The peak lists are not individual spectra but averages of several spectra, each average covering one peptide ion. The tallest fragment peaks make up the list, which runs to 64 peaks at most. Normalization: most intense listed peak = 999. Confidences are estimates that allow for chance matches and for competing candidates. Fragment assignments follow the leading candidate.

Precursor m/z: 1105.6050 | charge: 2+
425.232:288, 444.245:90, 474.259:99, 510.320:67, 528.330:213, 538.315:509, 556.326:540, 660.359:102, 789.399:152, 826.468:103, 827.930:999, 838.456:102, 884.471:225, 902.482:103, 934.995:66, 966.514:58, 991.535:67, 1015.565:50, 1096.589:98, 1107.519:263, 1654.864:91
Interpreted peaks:
m/z 474.26: y5
m/z 660.36: y7 +SV
m/z 789.40: y8 +E
m/z 902.48: y9 +I
m/z 1015.57: y10 +L
m/z 1654.86: y16
m/z 827.93: y16^2
m/z 884.47: y17^2 +L
m/z 935.00: y18^2 +T
m/z 991.54: y19^2 +L
m/z 556.33: b5
m/z 838.46: b8 +PGQ
m/z 966.51: b9 +Q
m/z 425.23: b4-H2O
m/z 538.32: b5-H2O
m/z 528.33: a5
m/z 1096.59: precursor-H2O^2
ID: LDLTLPGQQQTLIESVANAAK 99%
Molecular formula: C96H164N26O33
Order taken from the database: L1-D2, P6-Q8, Q10-T11, S15-V16, A17-K21

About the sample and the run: Species of origin: Zea mays. Fragment ions were generated by CID.